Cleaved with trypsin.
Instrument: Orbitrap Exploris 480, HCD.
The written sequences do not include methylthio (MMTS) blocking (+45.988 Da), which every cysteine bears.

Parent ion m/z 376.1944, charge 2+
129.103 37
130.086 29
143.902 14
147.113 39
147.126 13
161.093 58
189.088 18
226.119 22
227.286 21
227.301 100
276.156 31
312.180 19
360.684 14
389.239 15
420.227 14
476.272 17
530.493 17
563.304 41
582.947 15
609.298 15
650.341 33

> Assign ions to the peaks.
m/z 147.113: y1 +K
m/z 276.156: y2 +E
m/z 389.239: y3 +I
m/z 476.272: y4 +S
m/z 563.304: y5 +S
m/z 650.341: y6 +S
m/z 189.088: b2 +TS
m/z 129.103: y1-H2O
m/z 130.086: y1-NH3
m/z 161.093: a2

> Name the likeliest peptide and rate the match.
TSSSIEK
How sure: very strong, 99%
Not ruled out: n/a

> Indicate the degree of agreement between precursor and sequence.
The m/z calculates to 376.1953, so the error is -2.3 ppm.

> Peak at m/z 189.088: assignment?
The annotation at m/z 189.088 is b2, which stands for the first 2 residues (TS), charge 1+.